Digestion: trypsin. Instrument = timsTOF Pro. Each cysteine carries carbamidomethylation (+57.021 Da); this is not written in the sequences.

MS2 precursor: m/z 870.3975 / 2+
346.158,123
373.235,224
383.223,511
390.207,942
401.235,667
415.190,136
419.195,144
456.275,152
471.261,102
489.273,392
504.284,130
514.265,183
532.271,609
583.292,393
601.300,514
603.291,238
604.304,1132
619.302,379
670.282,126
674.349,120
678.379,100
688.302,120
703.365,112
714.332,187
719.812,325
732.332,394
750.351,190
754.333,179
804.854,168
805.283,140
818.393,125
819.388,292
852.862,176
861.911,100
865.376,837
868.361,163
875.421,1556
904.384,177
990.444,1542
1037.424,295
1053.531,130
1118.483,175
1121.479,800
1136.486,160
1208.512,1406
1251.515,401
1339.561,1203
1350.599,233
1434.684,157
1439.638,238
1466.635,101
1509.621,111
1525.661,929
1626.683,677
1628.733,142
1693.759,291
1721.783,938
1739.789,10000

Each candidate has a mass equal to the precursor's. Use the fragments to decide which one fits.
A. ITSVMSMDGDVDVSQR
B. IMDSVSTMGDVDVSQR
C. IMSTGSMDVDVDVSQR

Select A (ITSVMSMDGDVDVSQR). Matching the b and y ions to the spectrum gives 23 for A, 12 for B and 10 for C.

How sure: confident, 99%
Fragment annotation:
  390.207 y3
  489.273 y4
  604.304 y5
  703.365 y6
  818.393 y7
  875.421 y8
  990.444 y9
  1121.479 y10
  1208.512 y11
  1339.561 y12
  670.282 y12²⁺
  719.812 y13²⁺
  1525.661 y14
  1626.683 y15
  401.235 b4
  532.271 b5
  619.302 b6
  750.351 b7
  865.376 b8
  1037.424 b10
  1136.486 b11
  1251.515 b12
  1350.599 b13
  471.261 y4-H2O
  754.333 y14-H2O²⁺
  804.854 y15-H2O²⁺
  383.223 b4-H2O
  514.265 b5-H2O
  601.300 b6-H2O
  732.332 b7-H2O
  904.384 b9-H2O
  1118.483 b11-H2O
  504.284 a5
  1739.789 p
  419.195 internal TSVM